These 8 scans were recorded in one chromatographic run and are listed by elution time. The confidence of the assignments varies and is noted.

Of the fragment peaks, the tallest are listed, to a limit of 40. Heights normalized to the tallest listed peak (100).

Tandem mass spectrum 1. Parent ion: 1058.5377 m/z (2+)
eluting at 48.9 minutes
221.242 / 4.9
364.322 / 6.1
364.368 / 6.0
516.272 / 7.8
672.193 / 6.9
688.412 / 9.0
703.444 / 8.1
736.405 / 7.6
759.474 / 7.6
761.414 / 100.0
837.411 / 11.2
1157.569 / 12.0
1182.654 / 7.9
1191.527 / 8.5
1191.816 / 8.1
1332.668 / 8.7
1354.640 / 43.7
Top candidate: not identified

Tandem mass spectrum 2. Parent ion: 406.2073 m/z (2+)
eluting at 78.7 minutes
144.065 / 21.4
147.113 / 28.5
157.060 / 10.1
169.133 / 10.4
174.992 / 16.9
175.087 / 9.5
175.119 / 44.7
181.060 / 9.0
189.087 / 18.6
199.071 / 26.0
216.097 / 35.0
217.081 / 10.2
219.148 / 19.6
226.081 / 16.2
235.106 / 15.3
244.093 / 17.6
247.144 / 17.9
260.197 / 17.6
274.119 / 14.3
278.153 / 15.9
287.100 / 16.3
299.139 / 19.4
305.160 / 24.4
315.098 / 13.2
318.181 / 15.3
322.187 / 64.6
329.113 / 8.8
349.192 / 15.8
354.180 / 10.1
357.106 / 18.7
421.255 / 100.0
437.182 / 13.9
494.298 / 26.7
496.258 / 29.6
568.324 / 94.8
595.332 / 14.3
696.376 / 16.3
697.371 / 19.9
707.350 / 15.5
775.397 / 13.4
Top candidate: DTVFAMK
Match confidence: very likely, 90%
Error: +6.7 ppm
Bond coverage: 6 of 6
Annotation: 147.113 is y1; 189.087 is a2; 199.071 is b2-H2O; 217.081 is b2; 278.153 is y2; 349.192 is y3; 496.258 is y4; 595.332 is y5; 696.376 is y6

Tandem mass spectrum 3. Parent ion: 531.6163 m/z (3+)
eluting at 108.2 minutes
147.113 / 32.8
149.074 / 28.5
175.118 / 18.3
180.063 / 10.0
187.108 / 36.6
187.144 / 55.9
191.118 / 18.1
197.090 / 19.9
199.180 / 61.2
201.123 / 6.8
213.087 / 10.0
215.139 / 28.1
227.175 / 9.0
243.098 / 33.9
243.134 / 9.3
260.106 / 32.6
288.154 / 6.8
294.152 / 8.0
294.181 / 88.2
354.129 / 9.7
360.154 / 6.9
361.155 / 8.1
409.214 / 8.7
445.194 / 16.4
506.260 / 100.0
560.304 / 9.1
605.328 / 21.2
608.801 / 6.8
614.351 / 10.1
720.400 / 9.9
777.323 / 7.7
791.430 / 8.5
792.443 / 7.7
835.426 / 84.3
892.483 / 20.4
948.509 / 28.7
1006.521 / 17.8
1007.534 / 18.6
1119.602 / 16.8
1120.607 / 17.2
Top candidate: unknown

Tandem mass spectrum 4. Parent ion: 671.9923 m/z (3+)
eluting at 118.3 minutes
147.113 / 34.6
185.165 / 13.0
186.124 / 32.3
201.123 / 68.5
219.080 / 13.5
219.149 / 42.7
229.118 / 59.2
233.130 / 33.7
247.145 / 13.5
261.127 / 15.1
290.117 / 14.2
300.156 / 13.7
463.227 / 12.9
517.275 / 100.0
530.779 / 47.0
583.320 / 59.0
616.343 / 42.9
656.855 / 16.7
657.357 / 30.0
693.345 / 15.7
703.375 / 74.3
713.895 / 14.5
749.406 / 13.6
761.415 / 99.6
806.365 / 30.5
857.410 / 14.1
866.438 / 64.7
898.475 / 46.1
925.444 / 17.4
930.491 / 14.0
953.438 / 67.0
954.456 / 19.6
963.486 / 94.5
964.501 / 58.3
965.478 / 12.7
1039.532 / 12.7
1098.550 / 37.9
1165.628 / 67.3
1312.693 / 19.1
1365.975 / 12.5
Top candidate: unknown
Seems to contain ions of: DIAAM[Oxidation]AIFPAVHPLTSTSR/3 at m/z 672.02, with 229.118 is b2; 300.156 is b3; 761.415 is y7; 898.475 is y8; 1165.628 is y11; 1312.693 is y12

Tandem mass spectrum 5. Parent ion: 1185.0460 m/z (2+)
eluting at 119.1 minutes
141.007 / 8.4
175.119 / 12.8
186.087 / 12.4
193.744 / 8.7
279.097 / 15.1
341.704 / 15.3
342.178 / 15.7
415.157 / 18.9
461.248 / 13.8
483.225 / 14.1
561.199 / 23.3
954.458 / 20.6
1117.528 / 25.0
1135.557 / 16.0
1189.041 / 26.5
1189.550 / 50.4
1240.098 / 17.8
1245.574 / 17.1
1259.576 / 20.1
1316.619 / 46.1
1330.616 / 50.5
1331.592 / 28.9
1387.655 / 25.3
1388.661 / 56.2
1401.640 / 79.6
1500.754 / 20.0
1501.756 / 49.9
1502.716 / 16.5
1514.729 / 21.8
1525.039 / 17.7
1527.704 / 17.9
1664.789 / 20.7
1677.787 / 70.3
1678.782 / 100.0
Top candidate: none found

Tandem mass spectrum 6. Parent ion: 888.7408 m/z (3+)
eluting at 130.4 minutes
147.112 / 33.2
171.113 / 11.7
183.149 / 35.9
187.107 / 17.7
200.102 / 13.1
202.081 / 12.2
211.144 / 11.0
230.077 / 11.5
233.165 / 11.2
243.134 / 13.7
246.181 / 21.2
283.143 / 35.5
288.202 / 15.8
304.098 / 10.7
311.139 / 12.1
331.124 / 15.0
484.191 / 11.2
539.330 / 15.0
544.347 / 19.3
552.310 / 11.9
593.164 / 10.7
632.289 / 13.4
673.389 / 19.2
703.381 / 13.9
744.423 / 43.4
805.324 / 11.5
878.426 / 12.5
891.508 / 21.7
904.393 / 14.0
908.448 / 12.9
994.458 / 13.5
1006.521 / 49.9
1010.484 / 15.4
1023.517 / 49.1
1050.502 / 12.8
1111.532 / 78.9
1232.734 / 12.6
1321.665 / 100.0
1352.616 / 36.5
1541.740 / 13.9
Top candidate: SQQNSNYVFLMDC[Carbamidomethyl]ADFAEAQVVK
Match confidence: very likely, 90%
Error: +0.4 ppm
Bond coverage: 7 of 22
Source protein: DUF2007 domain-containing protein (Bd2782, Q6MJJ5)
Protein positions: 2-24
Annotation: 147.112 is y1; 246.181 is y2; 544.347 is y5; 673.389 is y6; 744.423 is y7; 1006.521 is y9; 1352.616 is y12

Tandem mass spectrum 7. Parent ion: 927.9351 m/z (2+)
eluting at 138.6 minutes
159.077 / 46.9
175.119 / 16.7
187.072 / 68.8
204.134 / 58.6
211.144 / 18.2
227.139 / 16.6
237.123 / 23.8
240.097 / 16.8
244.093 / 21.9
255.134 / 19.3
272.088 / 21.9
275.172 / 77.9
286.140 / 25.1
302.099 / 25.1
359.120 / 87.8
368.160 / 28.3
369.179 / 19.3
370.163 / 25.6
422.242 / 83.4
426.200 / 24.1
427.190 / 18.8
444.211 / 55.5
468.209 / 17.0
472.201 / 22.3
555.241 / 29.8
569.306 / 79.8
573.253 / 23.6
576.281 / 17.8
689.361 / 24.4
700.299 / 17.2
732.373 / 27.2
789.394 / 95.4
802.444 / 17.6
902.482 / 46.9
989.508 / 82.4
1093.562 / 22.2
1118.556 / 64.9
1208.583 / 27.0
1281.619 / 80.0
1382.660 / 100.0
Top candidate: unknown

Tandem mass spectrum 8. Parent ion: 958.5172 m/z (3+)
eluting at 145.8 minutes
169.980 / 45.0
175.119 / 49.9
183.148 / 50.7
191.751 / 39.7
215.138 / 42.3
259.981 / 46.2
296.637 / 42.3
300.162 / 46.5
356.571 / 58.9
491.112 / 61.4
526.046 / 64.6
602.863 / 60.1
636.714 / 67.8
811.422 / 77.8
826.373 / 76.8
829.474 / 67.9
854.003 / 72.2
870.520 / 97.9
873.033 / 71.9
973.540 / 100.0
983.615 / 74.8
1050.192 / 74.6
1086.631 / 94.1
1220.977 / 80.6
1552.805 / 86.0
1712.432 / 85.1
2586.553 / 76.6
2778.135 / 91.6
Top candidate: unidentified

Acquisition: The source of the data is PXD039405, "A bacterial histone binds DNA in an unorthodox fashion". Recorded for this sample: organism: Bdellovibrio bacteriovorus; material: cells; extract: whole cell extract; method: Q Exactive, HCD, 120 min gradient. The digestion used trypsin. Acquired with HCD fragmentation.